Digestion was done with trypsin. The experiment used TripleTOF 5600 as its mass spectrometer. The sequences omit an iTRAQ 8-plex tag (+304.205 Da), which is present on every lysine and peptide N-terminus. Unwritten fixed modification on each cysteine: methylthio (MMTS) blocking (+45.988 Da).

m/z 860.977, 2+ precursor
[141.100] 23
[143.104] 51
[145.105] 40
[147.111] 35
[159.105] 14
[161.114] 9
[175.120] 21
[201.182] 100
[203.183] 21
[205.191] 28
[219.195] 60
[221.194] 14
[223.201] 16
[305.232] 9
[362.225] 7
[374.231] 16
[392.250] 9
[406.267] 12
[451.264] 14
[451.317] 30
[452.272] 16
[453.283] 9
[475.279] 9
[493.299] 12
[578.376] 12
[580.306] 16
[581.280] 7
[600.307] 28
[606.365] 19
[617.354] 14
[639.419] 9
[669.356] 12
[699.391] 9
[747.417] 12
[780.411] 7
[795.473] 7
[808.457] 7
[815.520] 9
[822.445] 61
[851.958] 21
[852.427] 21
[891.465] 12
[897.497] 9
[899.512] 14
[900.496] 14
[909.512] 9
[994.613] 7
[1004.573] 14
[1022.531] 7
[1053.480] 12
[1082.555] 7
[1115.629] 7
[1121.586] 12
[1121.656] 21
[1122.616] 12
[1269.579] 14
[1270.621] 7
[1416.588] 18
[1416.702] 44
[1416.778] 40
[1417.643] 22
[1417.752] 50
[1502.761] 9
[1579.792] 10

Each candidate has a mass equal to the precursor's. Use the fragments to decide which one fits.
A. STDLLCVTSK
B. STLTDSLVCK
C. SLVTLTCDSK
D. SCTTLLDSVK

Best fit: B

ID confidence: confident
Assignments: 392.250 (b1+); 451.317 (y1+); 475.279 (b2-H2O+); 493.299 (b2+); 578.376 (a3+); 600.307 (y2+); 606.365 (b3+); 699.391 (y3+); 822.445 (b5+); 851.958 (parent-H2O++); 891.465 (b6-H2O+); 899.512 (y5+); 1004.573 (b7-H2O+); 1121.656 (b8+); 1270.621 (b9+)